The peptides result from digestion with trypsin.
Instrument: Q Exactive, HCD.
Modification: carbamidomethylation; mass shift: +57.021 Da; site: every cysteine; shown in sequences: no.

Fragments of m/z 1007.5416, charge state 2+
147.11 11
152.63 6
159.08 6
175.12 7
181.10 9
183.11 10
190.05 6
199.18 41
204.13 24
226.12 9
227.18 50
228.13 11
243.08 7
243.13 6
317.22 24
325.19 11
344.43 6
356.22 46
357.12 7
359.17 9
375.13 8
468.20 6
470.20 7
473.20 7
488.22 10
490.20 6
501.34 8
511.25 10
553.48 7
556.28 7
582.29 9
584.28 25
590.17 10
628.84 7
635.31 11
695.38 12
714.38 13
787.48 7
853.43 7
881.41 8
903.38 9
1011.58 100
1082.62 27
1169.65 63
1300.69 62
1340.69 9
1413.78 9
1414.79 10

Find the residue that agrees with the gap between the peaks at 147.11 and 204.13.
It works out to 57.02, which fits glycine (G) (residue mass 57.02).

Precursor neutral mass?
The value is 2013.069 Da, the product of (m/z − 1.00728) and 2.

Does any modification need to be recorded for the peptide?
Modifications to report: none.

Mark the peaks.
{"y10": 1011.58, "y12": 1169.65, "y13": 1300.69, "b2": 227.18, "b3": 356.22, "a2": 199.18, "y11": 1082.62, "b5-NH3": 584.28, "y2": 204.13, "y3": 317.22, "b6": 714.38, "internal-NL": 228.13, "y1": 147.11, "internal-PQV": 325.19, "y14 M+1": 1414.79, "internal-LEMN": 488.22, "internal-PQVAD": 511.25, "internal-MNL": 359.17, "internal-PQVADA": 582.29, "internal-PQ": 226.12, "y14": 1413.78, "y5": 501.34, "internal-EMN": 375.13, "internal-EMN-H2O": 357.12, "internal-LE": 243.13, "internal-SA": 159.08}

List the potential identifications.
LLEMNLMSAPQVADAILGK, 0.99

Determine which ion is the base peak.
It is y10 at m/z 1011.58: the last 10 residues (PQVADAILGK), charge 1+.

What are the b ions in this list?
b2, b3 and b6.